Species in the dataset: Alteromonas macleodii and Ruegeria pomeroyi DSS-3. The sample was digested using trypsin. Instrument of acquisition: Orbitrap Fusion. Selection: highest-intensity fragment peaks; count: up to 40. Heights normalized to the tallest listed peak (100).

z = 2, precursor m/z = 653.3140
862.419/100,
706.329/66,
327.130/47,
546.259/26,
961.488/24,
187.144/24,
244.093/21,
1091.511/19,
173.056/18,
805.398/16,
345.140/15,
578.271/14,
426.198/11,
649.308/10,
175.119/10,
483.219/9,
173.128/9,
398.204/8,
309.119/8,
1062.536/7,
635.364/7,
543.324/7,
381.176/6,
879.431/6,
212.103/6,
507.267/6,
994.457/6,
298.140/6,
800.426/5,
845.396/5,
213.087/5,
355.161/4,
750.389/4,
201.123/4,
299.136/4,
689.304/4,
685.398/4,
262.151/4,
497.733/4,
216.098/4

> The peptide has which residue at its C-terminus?
R = arginine.

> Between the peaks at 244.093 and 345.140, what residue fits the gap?
Gap: 101.047 | Match: threonine (T) | Residue mass: 101.048

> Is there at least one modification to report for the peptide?
The answer is no.

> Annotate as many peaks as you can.
173.056 (b2) | 173.128 (internal-TV-28) | 175.119 (y1) | 201.123 (internal-TV) | 216.098 (a3) | 244.093 (b3) | 262.151 (y2) | 327.130 (b4-18) | 345.140 (b4) | 426.198 (b5-18) | 483.219 (b6-18) | 578.271 (y5) | 649.308 (y6) | 689.304 (y7-17) | 706.329 (y7) | 805.398 (y8) | 845.396 (y9-17) | 862.419 (y9) | 961.488 (y10) | 1062.536 (y11)

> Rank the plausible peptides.
  DGATVGVGAGQMSR - 99%